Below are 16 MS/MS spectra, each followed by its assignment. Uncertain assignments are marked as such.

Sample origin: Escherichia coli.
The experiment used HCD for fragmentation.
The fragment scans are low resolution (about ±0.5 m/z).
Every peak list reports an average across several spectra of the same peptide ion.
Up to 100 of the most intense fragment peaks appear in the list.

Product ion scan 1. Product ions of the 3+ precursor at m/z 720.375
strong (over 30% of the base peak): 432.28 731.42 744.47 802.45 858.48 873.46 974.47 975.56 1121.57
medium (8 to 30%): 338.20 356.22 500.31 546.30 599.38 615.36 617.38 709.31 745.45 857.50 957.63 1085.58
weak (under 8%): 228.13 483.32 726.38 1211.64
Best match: LLQENQIAQFTAADALAADR
Certainty: highly likely, 90%
Could also be: none found
Matched peaks: y4 at 432.28, y7 at 731.42, y8 at 802.45, y9 at 873.46, y10 at 974.47, y11 at 1121.57, b6 at 726.38, y6-NH3 at 599.38, b3-NH3 at 338.20, b6-NH3 at 709.31, y10 isotope at 975.56

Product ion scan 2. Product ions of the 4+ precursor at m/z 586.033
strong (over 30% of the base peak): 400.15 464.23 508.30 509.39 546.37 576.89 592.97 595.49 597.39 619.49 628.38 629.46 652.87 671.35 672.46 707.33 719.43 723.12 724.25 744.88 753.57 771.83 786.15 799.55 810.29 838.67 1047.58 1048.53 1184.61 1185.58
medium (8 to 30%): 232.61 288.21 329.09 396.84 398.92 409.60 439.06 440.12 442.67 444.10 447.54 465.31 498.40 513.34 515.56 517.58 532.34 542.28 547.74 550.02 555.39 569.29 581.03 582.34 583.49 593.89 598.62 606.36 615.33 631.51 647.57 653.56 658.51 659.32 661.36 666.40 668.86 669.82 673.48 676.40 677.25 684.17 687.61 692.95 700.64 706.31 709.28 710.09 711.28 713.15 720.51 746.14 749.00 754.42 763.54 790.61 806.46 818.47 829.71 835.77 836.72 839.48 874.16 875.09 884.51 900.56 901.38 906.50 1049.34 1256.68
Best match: KSTM(ox)MAGLSYAHFTQYGYLR
Certainty: highly likely, 85%
Could also be: KSTMM(ox)AGLSYAHFTQYGYLR (less likely, 15%)
Too few site-determining ions to place the modification firmly.
Matched peaks for the first candidate: y2 at 288.21, y4 at 508.30, y5 at 671.35, y6 at 799.55, y7 at 900.56, y8 at 1047.58, y9 at 1184.61, y9++ at 592.97, y10++ at 628.38, y11++ at 710.09, y12++ at 753.57, y13++ at 810.29, y14++ at 838.67, y15++ at 874.16, b4 at 464.23, b4++ at 232.61, b6 at 666.40, b14++ at 771.83, b19+++ at 723.12, b7-NH3 at 706.31, b4 isotope at 465.31, y4 isotope at 509.39, y5 isotope at 672.46, y8 isotope at 1048.53

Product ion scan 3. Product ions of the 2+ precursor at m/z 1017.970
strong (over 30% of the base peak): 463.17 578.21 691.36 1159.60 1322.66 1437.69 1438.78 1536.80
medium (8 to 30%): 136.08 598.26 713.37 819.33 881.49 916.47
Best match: M(ox)STYVDYIINQIDSDNK
Certainty: almost certain, 99%
Could also be: none found
Matched peaks: y4 at 463.17, y5 at 578.21, y6 at 691.36, y7 at 819.33, y10 at 1159.60, y11 at 1322.66, y12 at 1437.69, y13 at 1536.80, b5 at 598.26, b6 at 713.37, y8-NH3 at 916.47, imm(Y) at 136.08, y12 isotope at 1438.78

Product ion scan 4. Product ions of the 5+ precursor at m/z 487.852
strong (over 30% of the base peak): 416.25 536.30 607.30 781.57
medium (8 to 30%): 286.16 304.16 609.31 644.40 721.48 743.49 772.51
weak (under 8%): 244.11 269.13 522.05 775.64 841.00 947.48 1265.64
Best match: EHYKEELAQHQEGVLDIIQR
Certainty: about even, 60%
Could also be: none found
Matched peaks: y3 at 416.25, y5 at 644.40, y9++ at 522.05, b10 at 1265.64, y2-NH3 at 286.16, b13-H2O++ at 781.57

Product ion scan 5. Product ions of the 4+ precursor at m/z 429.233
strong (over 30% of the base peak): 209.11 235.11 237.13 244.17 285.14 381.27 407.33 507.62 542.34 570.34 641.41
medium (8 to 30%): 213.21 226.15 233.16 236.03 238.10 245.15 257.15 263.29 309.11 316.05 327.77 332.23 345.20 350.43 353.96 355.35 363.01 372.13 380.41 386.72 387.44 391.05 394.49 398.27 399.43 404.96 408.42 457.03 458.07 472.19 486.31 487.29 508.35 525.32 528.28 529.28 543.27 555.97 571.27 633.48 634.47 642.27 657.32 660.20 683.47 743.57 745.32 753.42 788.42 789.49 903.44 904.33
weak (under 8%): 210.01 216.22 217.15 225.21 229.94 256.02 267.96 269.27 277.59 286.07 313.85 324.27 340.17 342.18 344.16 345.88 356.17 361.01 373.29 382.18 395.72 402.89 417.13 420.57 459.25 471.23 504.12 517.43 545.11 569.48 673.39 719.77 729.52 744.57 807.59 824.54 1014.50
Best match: HVLGYLQDFLFHPK
Certainty: almost certain, 99%
Could also be: none found
Matched peaks: y2 at 244.17, y3 at 381.27, y4 at 528.28, y5 at 641.41, y6 at 788.42, y7 at 903.44, b2 at 237.13, b4 at 407.33, b5 at 570.34, b6 at 683.47, b6++ at 342.18, y2-H2O at 226.15, y8-NH3 at 1014.50, b3-H2O at 332.23, a2 at 209.11, a5 at 542.34, y3 isotope at 382.18, b4 isotope at 408.42, y4 isotope at 529.28, b5 isotope at 571.27, y5 isotope at 642.27

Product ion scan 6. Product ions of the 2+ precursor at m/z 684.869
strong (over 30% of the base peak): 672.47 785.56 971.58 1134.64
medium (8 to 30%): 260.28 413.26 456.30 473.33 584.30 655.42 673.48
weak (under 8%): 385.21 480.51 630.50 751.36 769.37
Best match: AYYWIQANVLK
Certainty: almost certain, 99%
Could also be: none found
Matched peaks: y2 at 260.28, y4 at 473.33, y6 at 672.47, y7 at 785.56, y8 at 971.58, y9 at 1134.64, b4 at 584.30, y4-NH3 at 456.30, y6-NH3 at 655.42, y6 isotope at 673.48

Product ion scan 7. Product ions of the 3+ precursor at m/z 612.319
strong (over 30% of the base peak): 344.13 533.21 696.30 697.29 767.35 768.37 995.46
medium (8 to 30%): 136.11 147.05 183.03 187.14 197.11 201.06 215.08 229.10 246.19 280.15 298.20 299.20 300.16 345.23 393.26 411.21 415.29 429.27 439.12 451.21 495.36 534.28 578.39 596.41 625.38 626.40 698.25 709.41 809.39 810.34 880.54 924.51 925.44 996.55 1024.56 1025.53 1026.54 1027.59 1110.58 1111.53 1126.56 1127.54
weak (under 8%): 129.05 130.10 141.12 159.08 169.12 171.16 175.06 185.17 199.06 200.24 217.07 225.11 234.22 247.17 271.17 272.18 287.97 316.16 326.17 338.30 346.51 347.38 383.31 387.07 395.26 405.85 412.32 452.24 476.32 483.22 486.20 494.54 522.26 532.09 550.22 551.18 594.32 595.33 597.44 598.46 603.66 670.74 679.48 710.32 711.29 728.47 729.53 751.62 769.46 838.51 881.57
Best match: IGQPVTITTDIYGDDVK
Certainty: almost certain, 99%
Could also be: none found
Matched peaks: y1 at 147.05, y2 at 246.19, y4 at 476.32, y5 at 533.21, y6 at 696.30, y7 at 809.39, y8 at 924.51, y9 at 1025.53, y10 at 1126.56, b2 at 171.16, b5 at 495.36, b6 at 596.41, b7 at 709.41, y1-H2O at 129.05, y2-NH3 at 229.10, y3-NH3 at 344.13, b6-H2O at 578.39, a3 at 271.17, imm(Y) at 136.11, y5 isotope at 534.28, b6 isotope at 597.44, y6 isotope at 697.29, y7 isotope at 810.34, y8 isotope at 925.44, y10 isotope at 1127.54

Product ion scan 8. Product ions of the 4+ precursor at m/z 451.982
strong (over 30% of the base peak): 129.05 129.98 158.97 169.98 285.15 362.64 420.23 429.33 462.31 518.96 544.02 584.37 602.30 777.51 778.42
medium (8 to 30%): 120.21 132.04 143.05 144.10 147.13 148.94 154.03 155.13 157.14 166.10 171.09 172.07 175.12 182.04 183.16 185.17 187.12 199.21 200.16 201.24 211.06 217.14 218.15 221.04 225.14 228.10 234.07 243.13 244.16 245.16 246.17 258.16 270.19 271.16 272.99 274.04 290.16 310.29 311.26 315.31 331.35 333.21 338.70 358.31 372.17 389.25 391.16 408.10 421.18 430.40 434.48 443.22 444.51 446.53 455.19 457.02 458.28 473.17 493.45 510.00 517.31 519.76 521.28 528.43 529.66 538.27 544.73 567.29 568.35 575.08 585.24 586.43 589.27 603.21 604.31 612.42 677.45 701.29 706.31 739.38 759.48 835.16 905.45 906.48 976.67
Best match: M(ox)HSTEVQAKPLFSWK
Certainty: almost certain, 98%
Could also be: none found
Matched peaks: y1 at 147.13, y2 at 333.21, y3 at 420.23, y4 at 567.29, y6 at 777.51, y8 at 976.67, b2 at 285.15, b2++ at 143.05, b3 at 372.17, b4 at 473.17, b5 at 602.30, b6 at 701.29, y1-H2O at 129.05, y6-H2O at 759.48, b4-H2O at 455.19, imm(F) at 120.21, imm(W) at 158.97, y3 isotope at 421.18, y4 isotope at 568.35, b5 isotope at 603.21, y6 isotope at 778.42

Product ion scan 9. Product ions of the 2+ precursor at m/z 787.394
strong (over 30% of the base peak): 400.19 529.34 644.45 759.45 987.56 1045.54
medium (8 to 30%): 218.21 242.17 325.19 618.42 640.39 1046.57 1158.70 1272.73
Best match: QSSGGIGDIDDVAALR
Certainty: highly likely, 90%
Could also be: none found
Matched peaks: y5 at 529.34, y6 at 644.45, y7 at 759.45, y9 at 987.56, b11 at 1045.54, b5-NH3 at 400.19, b11 isotope at 1046.57

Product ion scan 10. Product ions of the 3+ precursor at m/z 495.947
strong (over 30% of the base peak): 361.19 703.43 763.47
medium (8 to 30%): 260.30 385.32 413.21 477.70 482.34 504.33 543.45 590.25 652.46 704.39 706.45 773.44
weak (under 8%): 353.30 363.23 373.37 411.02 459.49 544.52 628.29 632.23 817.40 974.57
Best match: IEAVVSALNDLVSR
Certainty: highly likely, 90%
Could also be: none found
Matched peaks: y3 at 361.19, y6 at 703.43, y9 at 974.57, b4 at 413.21, b7-H2O at 652.46, a4 at 385.32, y6 isotope at 704.39

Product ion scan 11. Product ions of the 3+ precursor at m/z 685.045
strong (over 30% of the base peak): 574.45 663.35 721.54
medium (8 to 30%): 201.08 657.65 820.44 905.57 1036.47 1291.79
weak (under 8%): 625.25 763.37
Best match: KVL(+6)NIFPSIDTGVC(cam)AASVR
Certainty: highly likely, 90%
Could also be: none found
Matched peaks: y6 at 663.35, b5 at 574.45, b6 at 721.54, b8 at 905.57, b12 at 1291.79

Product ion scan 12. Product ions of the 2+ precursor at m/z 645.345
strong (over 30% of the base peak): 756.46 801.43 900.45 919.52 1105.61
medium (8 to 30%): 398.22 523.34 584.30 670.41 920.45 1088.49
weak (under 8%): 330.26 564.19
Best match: ALDAYYAL(+6)QQK
Certainty: highly likely, 90%
Could also be: none found
Matched peaks: y6 at 756.46, y7 at 919.52, y9 at 1105.61, y9-NH3 at 1088.49, y7 isotope at 920.45

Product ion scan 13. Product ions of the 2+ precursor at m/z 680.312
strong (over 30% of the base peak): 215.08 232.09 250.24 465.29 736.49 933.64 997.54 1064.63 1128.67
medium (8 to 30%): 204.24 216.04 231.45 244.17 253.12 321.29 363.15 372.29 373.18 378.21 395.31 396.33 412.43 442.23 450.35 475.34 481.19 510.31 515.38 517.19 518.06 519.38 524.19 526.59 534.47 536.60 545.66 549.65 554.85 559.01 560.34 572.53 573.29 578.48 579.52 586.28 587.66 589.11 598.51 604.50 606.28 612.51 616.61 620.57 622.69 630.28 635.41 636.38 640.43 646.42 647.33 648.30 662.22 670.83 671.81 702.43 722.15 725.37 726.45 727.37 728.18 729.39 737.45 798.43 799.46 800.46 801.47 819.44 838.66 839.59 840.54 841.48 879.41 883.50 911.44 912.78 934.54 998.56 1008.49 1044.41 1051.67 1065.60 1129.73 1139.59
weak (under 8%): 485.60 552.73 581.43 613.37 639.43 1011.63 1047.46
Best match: AC(cam)MNM(ox)GTL(+6)SGAPK
Certainty: almost certain, 99%
Could also be: none found
Matched peaks: y2 at 244.17, y4 at 372.29, y6 at 578.48, y8 at 736.49, y9 at 883.50, y10 at 997.54, y11 at 1128.67, b2 at 232.09, b3 at 363.15, b5-H2O at 606.28, y5-NH3 or y9++ at 442.23, y6 isotope at 579.52, y8 isotope at 737.45, y10 isotope at 998.56, y11 isotope at 1129.73

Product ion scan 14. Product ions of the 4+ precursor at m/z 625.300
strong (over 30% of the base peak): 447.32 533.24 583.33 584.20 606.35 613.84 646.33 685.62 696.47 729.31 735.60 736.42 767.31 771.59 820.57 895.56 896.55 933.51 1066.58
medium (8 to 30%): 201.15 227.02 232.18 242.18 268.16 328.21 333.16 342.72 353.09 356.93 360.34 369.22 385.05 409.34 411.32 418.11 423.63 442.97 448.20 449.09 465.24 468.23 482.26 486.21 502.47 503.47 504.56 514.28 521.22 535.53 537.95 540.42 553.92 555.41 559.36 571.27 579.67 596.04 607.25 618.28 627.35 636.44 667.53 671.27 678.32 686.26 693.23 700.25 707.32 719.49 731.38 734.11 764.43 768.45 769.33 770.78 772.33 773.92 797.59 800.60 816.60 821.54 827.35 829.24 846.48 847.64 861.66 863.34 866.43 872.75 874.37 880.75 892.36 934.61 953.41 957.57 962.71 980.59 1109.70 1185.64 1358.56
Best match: NC(cam)EEIAQLAEDC(cam)GIQALTIHGR
Certainty: almost certain, 99%
Could also be: none found
Matched peaks: y2 at 232.18, y3 at 369.22, y4 at 482.26, y5 at 583.33, y6 at 696.47, y7 at 767.31, y8 at 895.56, y13++ at 735.60, b4 at 533.24, b5 at 646.33, b15++ at 866.43, y4-NH3 at 465.24, b6-NH3 at 700.25, b7-H2O or y15++ at 827.35, y7 isotope at 768.45, y8 isotope at 896.55

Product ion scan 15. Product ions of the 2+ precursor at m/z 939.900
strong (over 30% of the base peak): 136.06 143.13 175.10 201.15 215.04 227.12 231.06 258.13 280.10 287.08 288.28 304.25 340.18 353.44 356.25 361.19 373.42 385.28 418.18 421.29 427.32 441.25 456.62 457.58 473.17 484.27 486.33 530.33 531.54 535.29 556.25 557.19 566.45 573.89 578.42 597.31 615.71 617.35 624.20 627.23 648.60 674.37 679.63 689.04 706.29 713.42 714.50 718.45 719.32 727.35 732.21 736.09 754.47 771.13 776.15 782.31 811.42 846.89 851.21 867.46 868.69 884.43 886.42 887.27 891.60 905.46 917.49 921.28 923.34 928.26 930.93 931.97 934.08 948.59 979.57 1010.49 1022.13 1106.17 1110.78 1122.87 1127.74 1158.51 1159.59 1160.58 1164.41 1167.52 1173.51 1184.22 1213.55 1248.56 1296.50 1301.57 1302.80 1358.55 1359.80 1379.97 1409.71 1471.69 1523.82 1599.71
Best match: HDTSDYGFSYGAGLQFN
Certainty: almost certain, 99%
Could also be: none found
Matched peaks: y2 at 280.10, y5 at 578.42, y7 at 706.29, y11 at 1160.58, b4 at 441.25, b5 at 556.25, b6 at 719.32, b8 at 923.34, b9 at 1010.49, b10 at 1173.51, b12 at 1301.57, b13 at 1358.55, b14 at 1471.69, b15 at 1599.71, precursor-H2O++ at 930.93, imm(Y) at 136.06

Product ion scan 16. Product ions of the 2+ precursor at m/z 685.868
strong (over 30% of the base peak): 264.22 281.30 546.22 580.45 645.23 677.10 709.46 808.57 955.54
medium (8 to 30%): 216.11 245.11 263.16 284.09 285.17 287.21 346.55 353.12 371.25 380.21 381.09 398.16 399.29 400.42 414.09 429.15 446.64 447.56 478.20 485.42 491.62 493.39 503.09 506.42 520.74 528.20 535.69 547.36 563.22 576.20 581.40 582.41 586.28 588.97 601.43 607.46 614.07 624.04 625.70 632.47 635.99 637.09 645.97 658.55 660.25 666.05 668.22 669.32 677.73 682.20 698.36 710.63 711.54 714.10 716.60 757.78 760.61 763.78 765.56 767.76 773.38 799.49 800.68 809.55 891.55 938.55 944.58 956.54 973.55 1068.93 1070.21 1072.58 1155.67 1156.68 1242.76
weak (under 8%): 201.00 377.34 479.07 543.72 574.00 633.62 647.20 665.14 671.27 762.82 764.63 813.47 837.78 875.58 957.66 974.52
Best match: QSSLM(ox)VESL(+6)VQK
Certainty: almost certain, 99%
Could also be: none found
Matched peaks: y4 at 493.39, y5 at 580.45, y6 at 709.46, y7 at 808.57, y8 at 955.54, y10 at 1155.67, y11 at 1242.76, b2 at 216.11, b5 at 563.22, y8-NH3 at 938.55, b4-H2O at 398.16, b4-NH3 at 399.29, b5-NH3 at 546.22, b7-H2O at 773.38, precursor-H2O++ at 677.10, b4-NH3 isotope at 400.42, b5-NH3 isotope at 547.36, y5 isotope at 581.40, y6 isotope at 710.63, y7 isotope at 809.55, y10 isotope at 1156.68